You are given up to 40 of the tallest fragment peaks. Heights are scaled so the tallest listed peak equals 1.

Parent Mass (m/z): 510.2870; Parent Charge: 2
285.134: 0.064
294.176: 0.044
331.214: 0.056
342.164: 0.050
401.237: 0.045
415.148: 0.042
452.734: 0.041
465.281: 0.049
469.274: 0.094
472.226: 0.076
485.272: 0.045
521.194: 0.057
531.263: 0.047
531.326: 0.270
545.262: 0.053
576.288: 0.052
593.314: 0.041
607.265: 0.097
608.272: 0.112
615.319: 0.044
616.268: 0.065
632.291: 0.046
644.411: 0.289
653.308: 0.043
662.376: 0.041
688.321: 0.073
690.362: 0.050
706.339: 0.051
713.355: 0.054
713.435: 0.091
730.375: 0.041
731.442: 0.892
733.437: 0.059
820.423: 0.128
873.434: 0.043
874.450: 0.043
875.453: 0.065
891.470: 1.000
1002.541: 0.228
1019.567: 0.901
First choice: KC[+57.0215]SLSLVGR - 99%
Molecular formula: C42H78N14O13S
Precursor mass error: +0.1 ppm
Intensity explained: 66%
Bond coverage: 6 of 8
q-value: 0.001
Protein match: Four and a half LIM domains protein 2 (FHL2, Q14192)
Assignments: y3 at 331.214 | y5 at 531.326 | y6 at 644.411 | y7 at 731.442 | y8 at 891.470 | b5 at 576.288 | y7-18 at 713.435 | y8-17 at 874.450 | b4-17 at 472.226 | p at 1019.567

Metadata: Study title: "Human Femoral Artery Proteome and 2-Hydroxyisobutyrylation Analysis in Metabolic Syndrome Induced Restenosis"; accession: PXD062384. Taxon: Homo sapiens. Enzyme: trypsin. Data were collected on timsTOF Pro. Charge deconvolution was applied to those fragments whose charge was readable.